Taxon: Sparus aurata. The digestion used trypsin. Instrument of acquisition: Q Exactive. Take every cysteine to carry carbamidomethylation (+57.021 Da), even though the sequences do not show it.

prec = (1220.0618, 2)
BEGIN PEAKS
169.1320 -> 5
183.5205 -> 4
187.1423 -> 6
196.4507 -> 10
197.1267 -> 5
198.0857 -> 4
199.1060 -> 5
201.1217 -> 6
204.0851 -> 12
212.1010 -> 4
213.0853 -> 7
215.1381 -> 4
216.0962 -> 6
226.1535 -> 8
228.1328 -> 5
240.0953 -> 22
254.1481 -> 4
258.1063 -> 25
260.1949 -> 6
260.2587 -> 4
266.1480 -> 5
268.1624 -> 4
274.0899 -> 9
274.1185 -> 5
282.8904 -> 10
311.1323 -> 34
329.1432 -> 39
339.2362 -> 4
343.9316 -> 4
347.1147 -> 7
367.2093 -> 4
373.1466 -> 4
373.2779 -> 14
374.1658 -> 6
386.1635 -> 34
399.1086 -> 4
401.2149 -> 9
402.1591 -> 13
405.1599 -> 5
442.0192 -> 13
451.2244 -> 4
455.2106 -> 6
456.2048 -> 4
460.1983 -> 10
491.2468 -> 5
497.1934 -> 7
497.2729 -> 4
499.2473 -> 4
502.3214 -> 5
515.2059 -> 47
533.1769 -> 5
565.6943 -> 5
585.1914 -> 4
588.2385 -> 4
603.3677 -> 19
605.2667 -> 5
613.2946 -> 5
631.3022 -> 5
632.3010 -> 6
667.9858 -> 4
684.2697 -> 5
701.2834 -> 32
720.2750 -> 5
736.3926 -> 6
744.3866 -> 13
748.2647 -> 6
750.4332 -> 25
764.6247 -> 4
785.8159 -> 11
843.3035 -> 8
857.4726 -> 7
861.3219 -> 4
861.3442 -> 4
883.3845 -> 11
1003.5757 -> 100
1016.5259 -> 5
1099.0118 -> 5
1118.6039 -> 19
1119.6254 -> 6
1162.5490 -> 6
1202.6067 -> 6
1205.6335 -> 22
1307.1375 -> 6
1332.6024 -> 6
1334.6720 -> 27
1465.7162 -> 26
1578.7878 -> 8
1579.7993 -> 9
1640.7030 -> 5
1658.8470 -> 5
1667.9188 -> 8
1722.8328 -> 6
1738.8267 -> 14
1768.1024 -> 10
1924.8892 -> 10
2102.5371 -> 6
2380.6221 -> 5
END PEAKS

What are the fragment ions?
198.0857  int GSA-H2O
213.0853  int DP
216.0962  int GSA
240.0953  b3-H2O
254.1481  int PGV
258.1063  b3
260.1949  y2
274.1185  int CL
311.1323  b4-H2O
329.1432  b4
347.1147  int WC
373.1466  int GEW
373.2779  y3
386.1635  b5
401.2149  int PGVF
405.1599  int CLM
460.1983  int WCL
491.2468  int FTEL
497.1934  b6-H2O
502.3214  y4
515.2059  b6
533.1769  int GEWC
603.3677  y5
631.3022  int PGVFTE
701.2834  b7
750.4332  y6
843.3035  b8-H2O
861.3219  b8
1003.5757  y9
1118.6039  y10
1205.6335  y11
1334.6720  y12
1465.7162  y13
1578.7878  y14
1579.7993  y14 M+1
1738.8267  y15
1924.8892  y16

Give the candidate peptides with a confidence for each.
{"[Acetyl]-AGSAGEWCLMESDPGVFTELIK": "99%"}